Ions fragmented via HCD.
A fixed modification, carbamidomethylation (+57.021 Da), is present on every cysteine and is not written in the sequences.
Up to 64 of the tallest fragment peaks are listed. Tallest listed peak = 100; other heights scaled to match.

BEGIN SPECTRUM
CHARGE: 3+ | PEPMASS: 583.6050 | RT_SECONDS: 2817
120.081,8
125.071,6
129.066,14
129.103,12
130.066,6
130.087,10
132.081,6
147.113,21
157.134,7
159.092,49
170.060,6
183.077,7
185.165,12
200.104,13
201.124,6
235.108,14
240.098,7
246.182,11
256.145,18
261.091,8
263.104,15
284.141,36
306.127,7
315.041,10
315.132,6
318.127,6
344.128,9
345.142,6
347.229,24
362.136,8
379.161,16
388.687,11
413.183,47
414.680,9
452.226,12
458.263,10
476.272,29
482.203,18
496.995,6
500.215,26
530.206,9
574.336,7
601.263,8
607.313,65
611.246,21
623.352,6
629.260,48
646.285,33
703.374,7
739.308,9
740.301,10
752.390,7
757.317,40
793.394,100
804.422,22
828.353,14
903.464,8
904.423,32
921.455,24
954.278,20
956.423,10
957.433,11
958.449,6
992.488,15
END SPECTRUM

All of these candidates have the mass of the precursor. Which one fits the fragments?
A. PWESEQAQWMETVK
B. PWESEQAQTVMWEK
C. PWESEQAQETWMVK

Pick A, PWESEQAQWMETVK. Series b and y, matched ions: 14 for A, 11 for B and 12 for C.

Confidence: confident, 99%
Annotation:
y6: 793.394
y5: 607.313
Imm-W: 159.092
b5: 629.260
b3: 413.183
b6: 757.317
b2: 284.141
y7-NH3: 904.423
y4: 476.272
b4: 500.215
y7: 921.455
y3: 347.229
b5-H2O: 611.246
y1: 147.113
a2: 256.145
b4-H2O: 482.203
y8: 992.488
b7: 828.353
internal QA: 200.104
y1-H2O: 129.103
y7-H2O^2: 452.226
y2: 246.182
y6-NH3^2: 388.687
y4-H2O: 458.263
y1-NH3: 130.087
b6-H2O: 739.308
internal MET-H2O: 344.128
internal ME: 261.091
a5: 601.263
internal MET: 362.136
internal SEQ: 345.142
internal TV: 201.124
internal WM: 318.127